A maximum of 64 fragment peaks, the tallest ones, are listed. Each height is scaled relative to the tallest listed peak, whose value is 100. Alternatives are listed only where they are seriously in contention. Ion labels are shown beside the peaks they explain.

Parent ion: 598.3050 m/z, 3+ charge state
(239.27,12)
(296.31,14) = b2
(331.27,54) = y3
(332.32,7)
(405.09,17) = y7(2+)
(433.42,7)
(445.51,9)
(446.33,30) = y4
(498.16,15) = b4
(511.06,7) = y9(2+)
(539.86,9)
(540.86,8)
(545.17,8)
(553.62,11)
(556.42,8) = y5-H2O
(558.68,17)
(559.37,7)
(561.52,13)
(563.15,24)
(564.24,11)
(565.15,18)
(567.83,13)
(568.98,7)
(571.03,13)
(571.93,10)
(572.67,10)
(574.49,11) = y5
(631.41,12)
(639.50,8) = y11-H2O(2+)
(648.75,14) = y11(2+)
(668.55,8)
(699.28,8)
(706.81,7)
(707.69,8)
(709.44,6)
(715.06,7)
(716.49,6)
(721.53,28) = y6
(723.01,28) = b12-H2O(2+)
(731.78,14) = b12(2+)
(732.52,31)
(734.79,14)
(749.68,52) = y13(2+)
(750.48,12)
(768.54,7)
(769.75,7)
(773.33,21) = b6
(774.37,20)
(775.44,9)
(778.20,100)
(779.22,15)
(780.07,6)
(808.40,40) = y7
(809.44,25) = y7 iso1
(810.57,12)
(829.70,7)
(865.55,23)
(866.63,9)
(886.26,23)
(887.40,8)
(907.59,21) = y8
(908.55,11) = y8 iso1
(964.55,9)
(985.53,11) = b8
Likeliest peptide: TH(+57.02)SDQFLVSFKDVGR (toss-up, 40%); else (+57.02)-THSDQFLVSFKDVGR (long shot, 25%); else THSD(+57.02)QFLVSFKDVGR (long shot, 10%)
Observed mass: 1791.893 Da

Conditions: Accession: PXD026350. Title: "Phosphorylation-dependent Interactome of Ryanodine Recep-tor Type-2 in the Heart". The sample analysed here came from Mus musculus. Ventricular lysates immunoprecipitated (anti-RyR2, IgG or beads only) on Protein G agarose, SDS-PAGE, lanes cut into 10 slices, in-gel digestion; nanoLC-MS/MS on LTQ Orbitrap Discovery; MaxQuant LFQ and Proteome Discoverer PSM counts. Sample details: material: heart ventricle lysate; treatment: no antibody (beads only). Protein cleavage by trypsin. MS instrument: LTQ Orbitrap Discovery | fragmentation: CID. Expect fragment mass errors of up to 0.5 m/z.